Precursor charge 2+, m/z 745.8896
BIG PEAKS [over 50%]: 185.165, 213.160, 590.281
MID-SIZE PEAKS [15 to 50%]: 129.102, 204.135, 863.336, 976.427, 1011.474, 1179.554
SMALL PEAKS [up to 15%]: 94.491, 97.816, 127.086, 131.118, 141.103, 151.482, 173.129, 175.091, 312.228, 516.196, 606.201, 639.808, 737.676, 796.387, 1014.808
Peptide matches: {"LVVPASQC(cys)GSLIGK": 0.35, "other": 0.65}
Observed mass: 1489.765 Da
Ions assigned: 213.160 b2, 590.281 y11²⁺, 185.165 a2, 1179.554 y11, 129.102 y1-H2O, 204.135 y2, 1011.474 y9, 639.808 y12²⁺, 606.201 int. PASQC(cys), 312.228 b3

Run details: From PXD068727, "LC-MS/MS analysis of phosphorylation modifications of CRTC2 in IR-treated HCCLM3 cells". The sample derives from Homo sapiens. Experimental condition: strain: HCCLM3; material: cells; treatment: ionizing irradiation; extract: CRTC2 pull-down, tryptic digest. The proteins underwent trypsin digestion. Acquired on Orbitrap Eclipse with HCD.